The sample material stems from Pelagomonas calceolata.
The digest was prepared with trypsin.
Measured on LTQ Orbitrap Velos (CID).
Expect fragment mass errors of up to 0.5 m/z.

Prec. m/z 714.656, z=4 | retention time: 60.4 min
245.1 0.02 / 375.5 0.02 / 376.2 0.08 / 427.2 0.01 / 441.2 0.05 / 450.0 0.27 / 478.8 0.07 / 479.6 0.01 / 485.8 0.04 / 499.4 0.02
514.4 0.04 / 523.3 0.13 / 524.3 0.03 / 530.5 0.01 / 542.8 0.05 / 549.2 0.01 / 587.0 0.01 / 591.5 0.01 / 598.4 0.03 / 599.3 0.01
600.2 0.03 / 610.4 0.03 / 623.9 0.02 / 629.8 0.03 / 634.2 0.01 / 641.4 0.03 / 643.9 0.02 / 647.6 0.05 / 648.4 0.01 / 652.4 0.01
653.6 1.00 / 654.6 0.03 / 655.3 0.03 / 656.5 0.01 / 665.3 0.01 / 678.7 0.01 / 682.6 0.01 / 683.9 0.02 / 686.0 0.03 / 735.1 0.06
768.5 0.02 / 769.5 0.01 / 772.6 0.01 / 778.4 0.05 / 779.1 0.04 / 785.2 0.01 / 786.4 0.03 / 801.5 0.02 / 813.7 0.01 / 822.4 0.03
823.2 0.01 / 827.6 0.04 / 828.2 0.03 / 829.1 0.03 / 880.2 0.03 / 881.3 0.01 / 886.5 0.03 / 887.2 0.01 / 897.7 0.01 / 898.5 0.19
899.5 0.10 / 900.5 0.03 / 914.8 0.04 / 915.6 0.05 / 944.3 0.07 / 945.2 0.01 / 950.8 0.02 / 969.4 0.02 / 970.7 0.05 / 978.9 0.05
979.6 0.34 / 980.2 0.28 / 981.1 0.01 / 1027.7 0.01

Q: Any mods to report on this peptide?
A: Modified: yes (a TMT 6/10/11-plex tag on the N-terminus, a TMT 6/10/11-plex tag on K13 and a TMT 6/10/11-plex tag on K21).

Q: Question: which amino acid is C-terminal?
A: Lysine, K.

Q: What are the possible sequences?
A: [TMT6plex]-VAVVTSIGAGDSK[TMT6plex]DQAPFMFK[TMT6plex]
Probability correct: 99%

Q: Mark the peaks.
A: y1 = 376.2, y5^2 = 450.0, y2 = 523.3, y2+i = 524.3, b10^2 = 542.8, b4 = 598.4, b4+i = 599.3, b6-18 = 768.5, b6-18+i = 769.5, b13^2 = 822.4, y11^2 = 886.5, y5 = 898.5, y14^2 = 978.9